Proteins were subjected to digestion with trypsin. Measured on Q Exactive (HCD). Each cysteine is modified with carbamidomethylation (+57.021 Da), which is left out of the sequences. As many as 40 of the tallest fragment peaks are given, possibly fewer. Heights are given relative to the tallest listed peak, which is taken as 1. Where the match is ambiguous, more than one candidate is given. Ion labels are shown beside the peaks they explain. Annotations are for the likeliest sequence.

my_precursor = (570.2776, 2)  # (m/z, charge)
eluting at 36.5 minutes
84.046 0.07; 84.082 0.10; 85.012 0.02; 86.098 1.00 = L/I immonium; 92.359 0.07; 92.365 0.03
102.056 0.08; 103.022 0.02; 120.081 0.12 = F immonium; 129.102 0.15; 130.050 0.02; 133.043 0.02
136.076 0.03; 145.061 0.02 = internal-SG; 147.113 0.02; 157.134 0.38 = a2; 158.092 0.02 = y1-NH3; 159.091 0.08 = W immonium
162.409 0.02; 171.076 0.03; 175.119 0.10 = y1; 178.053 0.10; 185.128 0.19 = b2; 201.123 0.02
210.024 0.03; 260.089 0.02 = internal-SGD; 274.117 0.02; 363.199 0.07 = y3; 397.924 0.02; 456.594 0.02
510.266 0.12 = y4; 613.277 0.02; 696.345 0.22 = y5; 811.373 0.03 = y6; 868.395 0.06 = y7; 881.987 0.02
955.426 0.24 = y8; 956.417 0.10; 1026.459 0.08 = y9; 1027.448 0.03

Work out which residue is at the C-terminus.
Arginine (R)

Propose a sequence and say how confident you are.
LASGDWFTSR 99%

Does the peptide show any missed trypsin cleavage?
It has none.

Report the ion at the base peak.
The ion L/I immonium accounts for m/z 86.098: the immonium ion of leucine or isoleucine.